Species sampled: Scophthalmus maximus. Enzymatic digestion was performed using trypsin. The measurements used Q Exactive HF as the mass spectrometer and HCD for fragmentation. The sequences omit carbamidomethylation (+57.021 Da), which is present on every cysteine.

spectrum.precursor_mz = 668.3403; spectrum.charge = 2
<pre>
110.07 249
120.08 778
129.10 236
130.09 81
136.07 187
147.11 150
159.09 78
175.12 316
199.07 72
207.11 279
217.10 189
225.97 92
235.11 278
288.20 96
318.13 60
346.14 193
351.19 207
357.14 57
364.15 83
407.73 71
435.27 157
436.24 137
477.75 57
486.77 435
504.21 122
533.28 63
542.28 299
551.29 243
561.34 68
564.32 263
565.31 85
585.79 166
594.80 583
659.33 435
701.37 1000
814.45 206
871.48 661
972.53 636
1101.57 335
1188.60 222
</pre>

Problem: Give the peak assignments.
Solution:
110.07 imm. H
120.08 imm. F
175.12 y1
207.11 a2
217.10 b2-H2O
235.11 b2
288.20 y2
318.13 int(SET)
346.14 b3-H2O
351.19 y5++
364.15 b3
407.73 y6++
435.27 y3
436.24 y7++
477.75 y8-H2O++
486.77 y8++
504.21 b5-H2O
542.28 y9-H2O++
551.29 y9++
564.32 y4
585.79 y10-H2O++
594.80 y10++
659.33 precursor-H2O++
701.37 y5
814.45 y6
871.48 y7
972.53 y8
1101.57 y9
1188.60 y10

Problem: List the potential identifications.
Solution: FSETGIHEFLR (high, 99%)

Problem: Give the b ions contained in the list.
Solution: b2 and b3.